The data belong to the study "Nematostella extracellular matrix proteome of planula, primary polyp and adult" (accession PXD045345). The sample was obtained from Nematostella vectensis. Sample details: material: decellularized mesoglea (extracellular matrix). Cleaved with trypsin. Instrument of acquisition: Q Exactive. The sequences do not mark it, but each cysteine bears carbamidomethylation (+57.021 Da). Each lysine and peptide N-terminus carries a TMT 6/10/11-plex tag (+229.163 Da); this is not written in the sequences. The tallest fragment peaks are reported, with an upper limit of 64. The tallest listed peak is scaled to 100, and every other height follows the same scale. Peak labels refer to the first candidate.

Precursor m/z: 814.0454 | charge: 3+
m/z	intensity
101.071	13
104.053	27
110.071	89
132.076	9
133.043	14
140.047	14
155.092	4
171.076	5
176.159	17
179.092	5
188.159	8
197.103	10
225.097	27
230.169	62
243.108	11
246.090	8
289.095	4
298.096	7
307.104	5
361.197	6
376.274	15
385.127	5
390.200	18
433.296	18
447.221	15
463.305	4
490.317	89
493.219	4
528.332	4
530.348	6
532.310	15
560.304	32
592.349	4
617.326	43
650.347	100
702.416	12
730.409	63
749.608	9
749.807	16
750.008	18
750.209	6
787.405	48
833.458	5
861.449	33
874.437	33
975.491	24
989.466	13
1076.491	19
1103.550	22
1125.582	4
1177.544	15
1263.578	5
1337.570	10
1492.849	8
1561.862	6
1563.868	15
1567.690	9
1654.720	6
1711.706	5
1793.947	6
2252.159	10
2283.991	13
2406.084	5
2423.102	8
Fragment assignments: 376.27 [y1], 433.30 [y2], 490.32 [y3], 650.35 [y4], 787.41 [y5], 874.44 [y6], 989.47 [y7], 1076.49 [y8], 1177.54 [y9], 1337.57 [y10], 390.20 [b1], 447.22 [b2], 560.30 [b3], 617.33 [b4], 730.41 [b5], 861.45 [b6], 975.49 [b7], 1103.55 [b8], 1263.58 [b9], 532.31 [a3], 702.42 [a5], 833.46 [a6], 197.10 [internal SH-CO], 225.10 [internal SH], 243.11 [internal NQ], 246.09 [internal MN], 289.10 [internal QC], 298.10 [internal HC], 385.13 [internal SHC], 101.07 [Q immonium], 104.05 [M immonium], 110.07 [H immonium], 133.04 [C(cam) immonium], 230.17 [intact tag]
Candidates:
1. CGIGLMNQCTSDSHCGGK, 0.99
PTMs: only the fixed ones | Calculated mass: 2439.1169 Da | Share of listed intensity explained: 79% | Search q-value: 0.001 | From protein: Uncharacterized protein (NEMVEDRAFT_v1g197457, A7RI46) | Taxon: Nematostella vectensis | Order taken from the database: none